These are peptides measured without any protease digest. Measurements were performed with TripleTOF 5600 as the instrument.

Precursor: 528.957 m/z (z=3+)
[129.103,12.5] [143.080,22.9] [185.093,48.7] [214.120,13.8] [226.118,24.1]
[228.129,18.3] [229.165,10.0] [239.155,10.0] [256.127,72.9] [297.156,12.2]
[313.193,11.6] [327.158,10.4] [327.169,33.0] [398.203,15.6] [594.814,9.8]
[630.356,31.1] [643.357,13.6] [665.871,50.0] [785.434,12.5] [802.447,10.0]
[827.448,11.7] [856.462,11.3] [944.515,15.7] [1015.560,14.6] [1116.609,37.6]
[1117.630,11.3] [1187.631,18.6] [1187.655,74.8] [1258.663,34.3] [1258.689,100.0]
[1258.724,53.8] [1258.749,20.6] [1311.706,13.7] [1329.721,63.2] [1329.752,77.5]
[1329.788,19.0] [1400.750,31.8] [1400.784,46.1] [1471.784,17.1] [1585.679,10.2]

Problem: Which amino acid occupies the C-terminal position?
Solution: Residue: arginine (R).

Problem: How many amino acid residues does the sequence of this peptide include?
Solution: Residue count: 17.

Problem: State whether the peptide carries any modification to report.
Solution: Yes, the peptide is modified: acetylation on the N-terminus.

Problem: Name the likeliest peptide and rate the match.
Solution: (+42.01)-AAAAAATAAAAASIRER, probability 99%

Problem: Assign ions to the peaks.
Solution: y7 (802.447) | y9 (944.515) | y10 (1015.560) | y11 (1116.609) | y12 (1187.655) | y13 (1258.689) | y14 (1329.721) | y15 (1400.750) | y16 (1471.784) | b2 (185.093) | b3 (256.127) | b4 (327.169) | b5 (398.203) | y5-NH3 (643.357) | y7-NH3 (785.434) | y8-NH3 (856.462) | y14-H2O (1311.706) | int(AA) (143.080) | int(AAA) (214.120)